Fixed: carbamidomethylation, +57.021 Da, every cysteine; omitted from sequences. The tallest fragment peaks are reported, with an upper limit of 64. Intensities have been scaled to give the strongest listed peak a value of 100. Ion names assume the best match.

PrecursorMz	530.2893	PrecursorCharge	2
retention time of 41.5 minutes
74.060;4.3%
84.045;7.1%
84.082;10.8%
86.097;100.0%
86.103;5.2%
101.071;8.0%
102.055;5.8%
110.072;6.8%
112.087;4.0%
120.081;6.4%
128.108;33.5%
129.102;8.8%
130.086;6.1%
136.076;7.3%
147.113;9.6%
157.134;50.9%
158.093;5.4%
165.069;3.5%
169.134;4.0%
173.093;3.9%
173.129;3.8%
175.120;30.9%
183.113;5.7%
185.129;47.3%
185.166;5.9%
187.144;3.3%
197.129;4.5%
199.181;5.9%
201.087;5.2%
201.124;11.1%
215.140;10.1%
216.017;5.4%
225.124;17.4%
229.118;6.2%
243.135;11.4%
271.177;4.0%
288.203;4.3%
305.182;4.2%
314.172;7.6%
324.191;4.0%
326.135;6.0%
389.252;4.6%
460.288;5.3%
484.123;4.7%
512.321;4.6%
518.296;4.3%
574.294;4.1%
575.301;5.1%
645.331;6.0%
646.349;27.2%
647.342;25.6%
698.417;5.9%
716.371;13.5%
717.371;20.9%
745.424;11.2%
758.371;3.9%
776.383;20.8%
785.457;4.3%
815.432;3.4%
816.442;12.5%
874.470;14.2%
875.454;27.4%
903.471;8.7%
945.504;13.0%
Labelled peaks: 175.120 is y1, 389.252 is y3, 518.296 is y4, 647.342 is y5, 776.383 is y6, 875.454 is y7, 185.129 is b2, 158.093 is y1-NH3, 758.371 is y6-H2O, 157.134 is a2, 187.144 is internal IT-CO, 197.129 is internal IT-H2O, 201.124 is internal VE-CO, 215.140 is internal IT, 225.124 is internal EI-H2O, 229.118 is internal VE, 243.135 is internal EI, 74.060 is imm T, 84.045 is imm E-H2O, 86.097 is imm L/I, 102.055 is imm E, 112.087 is imm R-NH3
Matches: {"ALVEEEITR": 0.98}
Formula: C45H78N12O17
Precursor error: +3.1 ppm
Bond coverage: 6 of 8
Protein: Cyclin-G-associated kinase (GAK, O14976)
Position in protein: 212-220
Order taken from the database: A1-L2, I7-T8

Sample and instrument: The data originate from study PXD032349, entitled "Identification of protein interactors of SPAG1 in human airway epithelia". Taxon: Homo sapiens. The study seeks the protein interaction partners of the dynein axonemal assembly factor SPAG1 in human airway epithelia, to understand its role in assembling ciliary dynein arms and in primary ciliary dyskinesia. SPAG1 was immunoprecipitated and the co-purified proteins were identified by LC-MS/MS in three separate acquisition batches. Peptides were generated by digestion with trypsin. The fragmentation method was HCD, and the measurements were made on Q Exactive HF.